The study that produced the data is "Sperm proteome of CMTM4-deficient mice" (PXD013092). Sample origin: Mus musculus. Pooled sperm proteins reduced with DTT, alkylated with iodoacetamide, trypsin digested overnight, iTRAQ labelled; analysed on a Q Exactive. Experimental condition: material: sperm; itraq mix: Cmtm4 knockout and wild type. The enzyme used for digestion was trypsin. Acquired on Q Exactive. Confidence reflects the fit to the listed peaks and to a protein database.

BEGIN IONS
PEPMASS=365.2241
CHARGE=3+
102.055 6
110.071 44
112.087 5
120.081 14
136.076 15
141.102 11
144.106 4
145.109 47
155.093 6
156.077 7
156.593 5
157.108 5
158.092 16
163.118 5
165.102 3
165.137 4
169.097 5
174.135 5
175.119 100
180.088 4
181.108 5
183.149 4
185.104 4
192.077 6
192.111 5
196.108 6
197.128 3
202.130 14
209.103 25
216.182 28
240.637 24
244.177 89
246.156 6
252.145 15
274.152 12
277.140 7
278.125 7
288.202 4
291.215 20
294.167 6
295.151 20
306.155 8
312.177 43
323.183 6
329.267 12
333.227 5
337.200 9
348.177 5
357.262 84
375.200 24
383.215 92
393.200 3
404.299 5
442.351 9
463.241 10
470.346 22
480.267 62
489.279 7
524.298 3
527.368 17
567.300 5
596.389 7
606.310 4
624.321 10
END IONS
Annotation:
175.119 → y1
383.215 → y3
244.177 → b1
357.262 → b2
480.267 → y4
145.109 → whole tag
110.071 → H immonium
312.177 → y2
216.182 → a1
209.103 → int(AH)
240.637 → y4^2
470.346 → b3
295.151 → y2-17
527.368 → b4
158.092 → y1-17
329.267 → a2
141.102 → int(PA-28)
624.321 → y6
463.241 → y4-17
442.351 → a3
306.155 → int(PAH)
596.389 → b5-18
294.167 → y2-18
156.593 → y2^2
112.087 → R-17 immonium
181.108 → int(AH-28)
192.111 → y3^2
567.300 → y5
157.108 → y1-18
169.097 → int(PA)
606.310 → y6-18
Possible peptides:
1. [iTRAQ4plex]-VILGSPAHR, probability 99%
Modified residues: an iTRAQ 4-plex tag on the N-terminus
Formula: C46[13C]3H84N15[15N]O12
Theoretical neutral mass: 1092.6526 Da
Mass error: -1.9 ppm
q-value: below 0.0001
Organism: Mus musculus
Neutral mass: 1092.650 Da
Order not fixed by the main ion series: none